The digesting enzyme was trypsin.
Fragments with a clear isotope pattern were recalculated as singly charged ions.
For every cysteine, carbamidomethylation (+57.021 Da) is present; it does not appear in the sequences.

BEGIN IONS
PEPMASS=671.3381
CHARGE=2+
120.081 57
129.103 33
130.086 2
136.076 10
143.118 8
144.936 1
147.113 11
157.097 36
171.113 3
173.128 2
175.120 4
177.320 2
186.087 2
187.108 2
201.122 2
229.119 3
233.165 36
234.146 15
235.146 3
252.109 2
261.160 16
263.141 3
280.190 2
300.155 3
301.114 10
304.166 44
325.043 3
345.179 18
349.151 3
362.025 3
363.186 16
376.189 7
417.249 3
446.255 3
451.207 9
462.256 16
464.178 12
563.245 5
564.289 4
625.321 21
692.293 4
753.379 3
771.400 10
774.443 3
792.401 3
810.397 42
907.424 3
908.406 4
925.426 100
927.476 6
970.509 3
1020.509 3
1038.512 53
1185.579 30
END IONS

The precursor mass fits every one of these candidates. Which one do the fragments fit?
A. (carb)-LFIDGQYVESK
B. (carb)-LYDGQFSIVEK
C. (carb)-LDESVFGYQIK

(carb)-LFIDGQYVESK (A). Matching b and y ions: 13 for A, 3 for B and 3 for C.

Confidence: 0.85
What each peak is: y1 (147.113) | y2 (234.146) | y3 (363.186) | y4 (462.256) | y5 (625.321) | y6 (753.379) | y7 (810.397) | y8 (925.426) | y9 (1038.512) | y10 (1185.579) | b1 (157.097) | b2 (304.166) | b3 (417.249) | y1-NH3 (130.086) | y3-H2O (345.179) | y8-H2O (907.424) | y8-NH3 (908.406) | y9-H2O (1020.509) | a1 (129.103) | GQ internal (186.087) | ID-CO internal (201.122) | ID internal (229.119) | FI-CO internal (233.165) | YV-CO internal (235.146) | FI internal (261.160) | YV internal (263.141) | DGQ internal (301.114) | GQY internal (349.151) | FID internal (376.189) | DGQY internal (464.178) | imm(F) (120.081) | imm(Y) (136.076)